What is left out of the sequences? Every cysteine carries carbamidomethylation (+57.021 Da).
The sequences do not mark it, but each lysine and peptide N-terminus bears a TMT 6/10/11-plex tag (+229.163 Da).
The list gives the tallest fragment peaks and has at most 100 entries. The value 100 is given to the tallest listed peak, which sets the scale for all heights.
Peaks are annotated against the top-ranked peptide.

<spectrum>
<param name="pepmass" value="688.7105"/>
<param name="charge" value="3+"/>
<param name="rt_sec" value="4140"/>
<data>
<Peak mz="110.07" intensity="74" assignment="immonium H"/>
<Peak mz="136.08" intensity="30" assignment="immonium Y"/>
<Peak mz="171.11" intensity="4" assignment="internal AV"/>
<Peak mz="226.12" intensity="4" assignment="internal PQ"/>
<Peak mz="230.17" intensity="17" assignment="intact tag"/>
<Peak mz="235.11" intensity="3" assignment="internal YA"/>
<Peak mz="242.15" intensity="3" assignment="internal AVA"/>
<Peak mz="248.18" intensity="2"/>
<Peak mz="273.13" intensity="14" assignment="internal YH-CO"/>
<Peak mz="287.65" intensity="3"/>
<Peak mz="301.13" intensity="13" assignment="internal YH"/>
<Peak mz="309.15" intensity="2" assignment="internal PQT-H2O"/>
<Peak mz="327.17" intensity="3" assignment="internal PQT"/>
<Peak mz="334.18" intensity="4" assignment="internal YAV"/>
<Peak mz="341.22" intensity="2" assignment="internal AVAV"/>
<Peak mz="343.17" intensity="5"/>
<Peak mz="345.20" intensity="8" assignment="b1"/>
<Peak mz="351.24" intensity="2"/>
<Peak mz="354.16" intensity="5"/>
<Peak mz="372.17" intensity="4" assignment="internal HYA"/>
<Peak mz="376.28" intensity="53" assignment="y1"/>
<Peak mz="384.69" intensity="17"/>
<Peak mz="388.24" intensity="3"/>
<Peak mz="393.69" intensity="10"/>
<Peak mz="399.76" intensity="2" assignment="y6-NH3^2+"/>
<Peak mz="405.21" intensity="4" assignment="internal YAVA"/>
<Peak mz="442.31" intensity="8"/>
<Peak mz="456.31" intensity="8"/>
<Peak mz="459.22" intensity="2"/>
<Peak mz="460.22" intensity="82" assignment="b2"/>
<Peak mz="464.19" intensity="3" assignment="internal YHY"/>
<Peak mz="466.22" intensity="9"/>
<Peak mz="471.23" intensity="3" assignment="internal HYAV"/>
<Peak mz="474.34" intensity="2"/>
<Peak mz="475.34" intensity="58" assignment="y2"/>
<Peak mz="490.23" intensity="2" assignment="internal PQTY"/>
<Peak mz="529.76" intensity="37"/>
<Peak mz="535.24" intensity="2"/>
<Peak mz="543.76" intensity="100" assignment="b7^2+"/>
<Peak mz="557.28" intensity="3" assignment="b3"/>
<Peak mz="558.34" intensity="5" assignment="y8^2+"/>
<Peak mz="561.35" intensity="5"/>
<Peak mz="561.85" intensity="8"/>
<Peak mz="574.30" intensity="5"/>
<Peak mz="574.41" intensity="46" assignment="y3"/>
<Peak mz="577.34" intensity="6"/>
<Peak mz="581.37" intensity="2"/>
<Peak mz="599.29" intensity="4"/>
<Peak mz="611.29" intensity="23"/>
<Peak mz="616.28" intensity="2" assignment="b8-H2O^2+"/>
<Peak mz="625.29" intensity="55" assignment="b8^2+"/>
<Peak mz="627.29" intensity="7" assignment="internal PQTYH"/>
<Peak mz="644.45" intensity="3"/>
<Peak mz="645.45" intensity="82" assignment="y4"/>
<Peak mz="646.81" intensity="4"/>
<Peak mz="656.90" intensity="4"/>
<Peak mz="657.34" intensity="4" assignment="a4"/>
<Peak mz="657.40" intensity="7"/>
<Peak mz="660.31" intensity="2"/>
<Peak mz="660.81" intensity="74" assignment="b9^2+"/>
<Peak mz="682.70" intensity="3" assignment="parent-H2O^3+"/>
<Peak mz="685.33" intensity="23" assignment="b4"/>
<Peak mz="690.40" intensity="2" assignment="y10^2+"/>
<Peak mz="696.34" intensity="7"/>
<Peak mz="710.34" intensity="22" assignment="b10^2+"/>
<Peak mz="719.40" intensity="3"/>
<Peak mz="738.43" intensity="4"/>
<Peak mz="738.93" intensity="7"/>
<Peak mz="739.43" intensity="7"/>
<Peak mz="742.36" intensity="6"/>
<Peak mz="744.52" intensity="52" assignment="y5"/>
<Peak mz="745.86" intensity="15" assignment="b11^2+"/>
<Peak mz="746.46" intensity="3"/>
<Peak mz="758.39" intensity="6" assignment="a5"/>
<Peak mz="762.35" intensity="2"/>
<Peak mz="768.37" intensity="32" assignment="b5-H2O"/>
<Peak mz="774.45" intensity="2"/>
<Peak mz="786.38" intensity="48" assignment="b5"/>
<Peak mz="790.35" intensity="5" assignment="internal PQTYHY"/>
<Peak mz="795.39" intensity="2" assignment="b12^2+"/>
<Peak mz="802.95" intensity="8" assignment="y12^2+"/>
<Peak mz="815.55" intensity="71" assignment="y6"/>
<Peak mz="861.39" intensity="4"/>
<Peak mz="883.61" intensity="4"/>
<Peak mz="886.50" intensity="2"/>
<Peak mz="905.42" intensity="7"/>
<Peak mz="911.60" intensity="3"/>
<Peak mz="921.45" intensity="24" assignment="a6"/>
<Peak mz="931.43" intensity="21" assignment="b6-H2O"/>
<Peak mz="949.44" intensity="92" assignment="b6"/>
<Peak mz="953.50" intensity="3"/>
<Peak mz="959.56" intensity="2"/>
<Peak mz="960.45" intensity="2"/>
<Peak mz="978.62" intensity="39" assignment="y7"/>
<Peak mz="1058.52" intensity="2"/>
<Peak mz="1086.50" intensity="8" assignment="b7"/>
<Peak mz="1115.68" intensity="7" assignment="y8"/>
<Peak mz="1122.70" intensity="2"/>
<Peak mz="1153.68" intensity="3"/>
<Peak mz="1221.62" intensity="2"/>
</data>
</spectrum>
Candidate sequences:
#1 DN(deam)PQTYHYAVAVVK (confidence 0.70)
Precursor neutral mass: 2063.110 Da

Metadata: Source species: Felis catus. Recorded for this sample: material: kidney medulla. Proteolysis: trypsin. Mass spectrometer: Orbitrap Fusion Lumos.